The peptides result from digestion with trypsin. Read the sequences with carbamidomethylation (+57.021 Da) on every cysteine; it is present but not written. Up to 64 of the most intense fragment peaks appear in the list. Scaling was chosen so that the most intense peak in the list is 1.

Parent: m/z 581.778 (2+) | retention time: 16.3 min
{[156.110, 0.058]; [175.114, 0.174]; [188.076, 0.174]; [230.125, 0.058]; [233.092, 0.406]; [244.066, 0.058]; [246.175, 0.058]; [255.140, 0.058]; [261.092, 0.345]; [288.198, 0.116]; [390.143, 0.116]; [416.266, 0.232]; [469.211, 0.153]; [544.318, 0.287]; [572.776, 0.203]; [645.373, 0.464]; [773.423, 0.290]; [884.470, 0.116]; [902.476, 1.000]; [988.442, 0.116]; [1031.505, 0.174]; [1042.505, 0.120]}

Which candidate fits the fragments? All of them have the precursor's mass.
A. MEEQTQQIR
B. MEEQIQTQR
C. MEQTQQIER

Candidate A: MEEQTQQIR.

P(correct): 0.99
Annotation:
  175.11 y1
  233.09 a2
  261.09 b2
  288.20 y2
  390.14 b3
  416.27 y3
  544.32 y4
  572.78 precursor-H2O++
  645.37 y5
  773.42 y6
  884.47 y7-H2O
  902.48 y7
  988.44 b8
  1031.51 y8